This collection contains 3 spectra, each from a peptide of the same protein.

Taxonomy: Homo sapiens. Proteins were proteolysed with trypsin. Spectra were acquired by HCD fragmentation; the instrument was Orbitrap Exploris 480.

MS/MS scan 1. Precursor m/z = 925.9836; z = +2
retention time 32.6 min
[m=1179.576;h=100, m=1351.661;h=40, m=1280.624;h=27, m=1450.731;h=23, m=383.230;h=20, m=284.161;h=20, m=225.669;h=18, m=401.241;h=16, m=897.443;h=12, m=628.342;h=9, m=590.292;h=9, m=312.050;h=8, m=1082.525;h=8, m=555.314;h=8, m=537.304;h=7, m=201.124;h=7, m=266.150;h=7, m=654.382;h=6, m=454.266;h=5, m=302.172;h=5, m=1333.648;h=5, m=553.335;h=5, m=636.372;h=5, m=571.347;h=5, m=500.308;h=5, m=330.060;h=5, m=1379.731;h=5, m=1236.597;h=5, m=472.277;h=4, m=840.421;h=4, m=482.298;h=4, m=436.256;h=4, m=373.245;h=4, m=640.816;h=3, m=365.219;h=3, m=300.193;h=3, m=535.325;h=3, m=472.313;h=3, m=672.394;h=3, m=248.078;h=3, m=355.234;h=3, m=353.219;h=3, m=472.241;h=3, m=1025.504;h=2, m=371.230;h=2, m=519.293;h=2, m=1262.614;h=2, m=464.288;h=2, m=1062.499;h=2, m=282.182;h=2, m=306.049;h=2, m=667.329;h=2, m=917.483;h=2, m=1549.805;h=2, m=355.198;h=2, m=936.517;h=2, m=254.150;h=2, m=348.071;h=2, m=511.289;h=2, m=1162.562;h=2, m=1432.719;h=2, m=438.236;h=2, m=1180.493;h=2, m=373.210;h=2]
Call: VTTVVATPGQGPDRPQEV
Est. probability: 99%
Other contenders: none
Assigned peaks:
201.124 b(2)
282.182 int TVV-H2O
284.161 b(3)-H2O
300.193 int TVV
302.172 b(3)
371.230 int TVVA
373.245 a(4)
383.230 b(4)-H2O
401.241 b(4)
472.241 y(4)
472.313 a(5)
482.298 b(5)-H2O
500.308 b(5)
553.335 b(6)-H2O
571.347 b(6)
590.292 y(11)(2+)
628.342 y(5)
640.816 y(12)(2+)
654.382 b(7)-H2O
667.329 y(13)-H2O(2+)
672.394 b(7)
840.421 y(7)
897.443 y(8)
936.517 b(10)-H2O
1025.504 y(9)
1082.525 y(10)
1179.576 y(11)
1262.614 y(12)-H2O
1280.624 y(12)
1333.648 y(13)-H2O
1351.661 y(13)
1379.731 b(14)
1432.719 y(14)-H2O
1450.731 y(14)
1549.805 y(15)

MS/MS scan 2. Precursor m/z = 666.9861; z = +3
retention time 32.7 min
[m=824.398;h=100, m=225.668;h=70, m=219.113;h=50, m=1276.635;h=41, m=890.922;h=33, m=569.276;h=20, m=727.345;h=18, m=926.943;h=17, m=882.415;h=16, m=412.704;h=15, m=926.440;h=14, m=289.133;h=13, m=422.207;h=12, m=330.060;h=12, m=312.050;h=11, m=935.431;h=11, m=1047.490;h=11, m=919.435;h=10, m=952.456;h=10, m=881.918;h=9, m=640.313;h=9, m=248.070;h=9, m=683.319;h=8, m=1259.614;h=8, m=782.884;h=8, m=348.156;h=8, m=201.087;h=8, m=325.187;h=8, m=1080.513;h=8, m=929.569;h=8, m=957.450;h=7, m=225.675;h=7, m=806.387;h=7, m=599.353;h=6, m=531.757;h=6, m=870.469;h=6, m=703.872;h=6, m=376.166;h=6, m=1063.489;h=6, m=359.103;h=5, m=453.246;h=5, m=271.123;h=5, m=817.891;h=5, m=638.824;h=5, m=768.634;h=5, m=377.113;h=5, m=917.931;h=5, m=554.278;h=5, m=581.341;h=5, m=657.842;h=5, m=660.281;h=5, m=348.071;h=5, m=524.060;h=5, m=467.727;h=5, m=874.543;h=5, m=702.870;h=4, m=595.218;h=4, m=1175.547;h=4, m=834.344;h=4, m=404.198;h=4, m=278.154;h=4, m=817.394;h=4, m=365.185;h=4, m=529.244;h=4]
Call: FAESC[Carbamidomethyl]KPVQQPSAFGSMK
Est. probability: 99%
Other contenders: none
Assigned peaks:
201.087 int AE
219.113 b(2)
248.070 int SC[Carbamidomethyl]
278.154 y(2)
289.133 int C[Carbamidomethyl]K
325.187 int PVQ
348.156 b(3)
359.103 int ESC[Carbamidomethyl]-H2O
365.185 y(3)
376.166 int SC[Carbamidomethyl]K
377.113 int ESC[Carbamidomethyl]
404.198 y(4)-H2O
412.704 y(8)(2+)
422.207 y(4)
453.246 int PVQQ
467.727 y(9)-H2O(2+)
531.757 y(10)-H2O(2+)
569.276 y(5)
595.218 b(5)
638.824 y(12)(2+)
640.313 y(6)
702.870 y(13)(2+)
727.345 y(7)
782.884 y(14)(2+)
806.387 y(8)-H2O
817.394 y(15)-H2O(2+)
817.891 b(15)(2+)
824.398 y(8)
881.918 y(16)-H2O(2+)
882.415 y(16)-NH3(2+)
890.922 y(16)(2+)
919.435 b(8)
926.440 y(17)(2+)
926.943 y(17)(2+) 13C
935.431 y(9)-NH3
952.456 y(9)
1047.490 b(9)
1063.489 y(10)-NH3
1080.513 y(10)
1175.547 b(10)
1259.614 y(12)-NH3
1276.635 y(12)

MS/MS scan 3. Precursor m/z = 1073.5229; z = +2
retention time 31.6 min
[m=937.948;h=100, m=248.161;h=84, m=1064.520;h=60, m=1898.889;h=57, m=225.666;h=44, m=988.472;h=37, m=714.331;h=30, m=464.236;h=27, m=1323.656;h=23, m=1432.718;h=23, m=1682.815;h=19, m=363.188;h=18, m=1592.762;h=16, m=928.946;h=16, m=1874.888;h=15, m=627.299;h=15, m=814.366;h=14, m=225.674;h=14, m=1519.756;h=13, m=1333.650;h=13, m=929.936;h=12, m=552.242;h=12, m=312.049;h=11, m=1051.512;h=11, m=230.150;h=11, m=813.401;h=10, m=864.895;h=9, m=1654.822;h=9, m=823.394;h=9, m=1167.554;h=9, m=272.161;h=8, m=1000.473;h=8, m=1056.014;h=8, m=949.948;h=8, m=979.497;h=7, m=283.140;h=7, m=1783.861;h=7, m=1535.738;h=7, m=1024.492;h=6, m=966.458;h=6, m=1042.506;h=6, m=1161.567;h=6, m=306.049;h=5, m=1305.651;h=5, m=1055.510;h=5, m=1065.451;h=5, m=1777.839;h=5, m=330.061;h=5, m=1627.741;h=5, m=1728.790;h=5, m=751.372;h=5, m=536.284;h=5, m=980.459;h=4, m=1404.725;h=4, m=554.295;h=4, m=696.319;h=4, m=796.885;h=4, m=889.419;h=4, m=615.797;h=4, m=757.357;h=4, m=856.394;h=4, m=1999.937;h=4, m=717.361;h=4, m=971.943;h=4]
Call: VATPGQGPDRPQEVSYTDTK
Est. probability: 99%
Other contenders: none
Assigned peaks:
230.150 y(2)-H2O
248.161 y(2)
272.161 b(3)
283.140 int PGQ
363.188 y(3)
464.236 y(4)
536.284 b(6)-H2O
552.242 int PGQGPD
554.295 b(6)
627.299 y(5)
696.319 y(6)-H2O
714.331 y(6)
751.372 b(15)-H2O(2+)
796.885 y(14)(2+)
813.401 y(7)
823.394 b(9)
889.419 y(16)(2+)
928.946 y(17)-H2O(2+)
937.948 y(17)(2+)
949.948 b(18)(2+)
979.497 b(10)
988.472 y(18)(2+)
1000.473 b(19)(2+)
1064.520 prec-H2O(2+)
1167.554 y(10)
1305.651 y(11)-H2O
1323.656 y(11)
1333.650 b(13)
1404.725 a(14)
1432.718 b(14)
1519.756 b(15)
1535.738 y(13)
1592.762 y(14)
1654.822 a(16)
1682.815 b(16)
1777.839 y(16)
1783.861 b(17)
1874.888 y(17)
1898.889 b(18)
1999.937 b(19)

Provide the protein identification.
Glycogen synthase kinase-3 beta (GSK3B, P49841).

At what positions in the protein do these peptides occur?
FAESCKPVQQPSAFGSMK (10-27), VTTVVATPGQGPDRPQEV (37-54), VATPGQGPDRPQEVSYTDTK (41-60).

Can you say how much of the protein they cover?
The protein has 420 residues and they cover 42 of them (10%).